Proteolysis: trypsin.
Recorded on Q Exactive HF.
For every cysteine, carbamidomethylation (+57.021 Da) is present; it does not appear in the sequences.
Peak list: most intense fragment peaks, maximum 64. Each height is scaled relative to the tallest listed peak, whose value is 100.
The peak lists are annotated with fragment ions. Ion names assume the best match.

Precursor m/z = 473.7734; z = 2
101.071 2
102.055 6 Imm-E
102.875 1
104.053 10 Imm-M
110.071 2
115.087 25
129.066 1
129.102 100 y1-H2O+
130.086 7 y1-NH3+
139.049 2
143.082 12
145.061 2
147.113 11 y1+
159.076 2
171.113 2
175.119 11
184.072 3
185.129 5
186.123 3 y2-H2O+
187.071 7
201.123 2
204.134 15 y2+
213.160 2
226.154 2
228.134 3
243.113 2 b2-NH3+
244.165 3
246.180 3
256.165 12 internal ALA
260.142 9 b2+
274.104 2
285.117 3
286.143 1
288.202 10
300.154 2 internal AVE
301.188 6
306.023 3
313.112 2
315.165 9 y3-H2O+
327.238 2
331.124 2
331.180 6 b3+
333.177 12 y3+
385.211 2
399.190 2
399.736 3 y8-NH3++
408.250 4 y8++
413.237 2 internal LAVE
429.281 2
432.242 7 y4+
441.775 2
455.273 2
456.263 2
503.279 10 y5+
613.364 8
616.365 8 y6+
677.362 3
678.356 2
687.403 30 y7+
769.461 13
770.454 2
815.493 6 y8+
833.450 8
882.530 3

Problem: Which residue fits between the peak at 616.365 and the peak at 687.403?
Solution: The interval measures 71.038 and matches alanine (A), residue mass 71.037.

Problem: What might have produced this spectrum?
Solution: MKALAVEGK - 99%
Probably mixed in: AAGSGELGVTM[Oxidation]KGPK (3+), giving 143.082 b2+; 244.165 y2+; 301.188 y3+; 429.281 y4+; 677.362 y6+; 833.450 y8+